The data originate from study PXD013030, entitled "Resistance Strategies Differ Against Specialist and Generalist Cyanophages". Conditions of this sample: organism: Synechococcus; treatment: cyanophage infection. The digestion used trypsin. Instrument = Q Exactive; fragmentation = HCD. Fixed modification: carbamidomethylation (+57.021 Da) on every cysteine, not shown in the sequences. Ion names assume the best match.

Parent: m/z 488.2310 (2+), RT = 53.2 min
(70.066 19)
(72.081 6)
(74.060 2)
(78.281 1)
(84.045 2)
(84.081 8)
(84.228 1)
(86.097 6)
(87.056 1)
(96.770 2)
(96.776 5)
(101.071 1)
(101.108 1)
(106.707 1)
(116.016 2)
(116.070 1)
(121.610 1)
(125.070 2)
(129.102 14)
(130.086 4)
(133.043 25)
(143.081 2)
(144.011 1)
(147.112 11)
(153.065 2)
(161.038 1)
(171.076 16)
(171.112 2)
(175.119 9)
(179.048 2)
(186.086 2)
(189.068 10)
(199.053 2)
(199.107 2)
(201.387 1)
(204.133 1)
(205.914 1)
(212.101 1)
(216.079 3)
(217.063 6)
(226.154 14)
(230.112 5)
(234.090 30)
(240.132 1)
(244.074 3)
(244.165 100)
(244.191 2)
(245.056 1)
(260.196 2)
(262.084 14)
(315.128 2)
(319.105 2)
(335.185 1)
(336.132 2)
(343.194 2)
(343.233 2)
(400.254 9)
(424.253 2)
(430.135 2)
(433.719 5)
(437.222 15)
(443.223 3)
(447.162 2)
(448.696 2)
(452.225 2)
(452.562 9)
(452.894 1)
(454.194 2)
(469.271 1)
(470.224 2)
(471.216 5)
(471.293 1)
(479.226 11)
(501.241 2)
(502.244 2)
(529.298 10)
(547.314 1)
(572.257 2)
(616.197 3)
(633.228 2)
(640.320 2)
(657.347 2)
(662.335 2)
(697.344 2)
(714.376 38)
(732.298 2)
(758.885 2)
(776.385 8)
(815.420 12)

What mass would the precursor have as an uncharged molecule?
With 1.00728 as the proton mass, (m/z − 1.00728) × 2 = 974.447 Da.

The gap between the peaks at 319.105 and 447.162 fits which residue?
The residue matching the gap of 128.057 is glutamine (Q), residue mass 128.059.

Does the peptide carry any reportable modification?
None.

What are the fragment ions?
70.066 is imm P | 72.081 is imm V | 74.060 is imm T | 84.045 is imm E-H2O | 84.081 is imm K-NH3 | 101.071 is imm Q | 101.108 is imm K | 129.102 is y1-H2O+ | 130.086 is y1-NH3+ | 133.043 is a1+ | 147.112 is y1+ | 186.086 is int. GQ | 226.154 is y2-H2O+ | 234.090 is a2+ | 244.074 is b2-H2O+ | 244.165 is y2+ | 262.084 is b2+ | 315.128 is int. GQE | 319.105 is b3+ | 343.233 is y3+ | 400.254 is y4+ | 430.135 is b4-NH3+ | 447.162 is b4+ | 479.226 is precursor-H2O++ | 529.298 is y5+ | 616.197 is b6-NH3+ | 633.228 is b6+ | 640.320 is y6-NH3+ | 657.347 is y6+ | 697.344 is y7-NH3+ | 714.376 is y7+ | 732.298 is b7+ | 815.420 is y8+

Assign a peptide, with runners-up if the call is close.
CTGQEGVPK, probability 0.99

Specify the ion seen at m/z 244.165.
m/z 244.165, ion y2+, the last 2 residues (PK), charge 1+.

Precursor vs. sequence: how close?
Calculated m/z 488.2318 implies an error of -1.7 ppm.

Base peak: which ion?
The peak at m/z 244.165 is assigned to y2+, which represents the last 2 residues (PK), charge 1+.

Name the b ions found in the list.
b2, b3, b4, b6 and b7.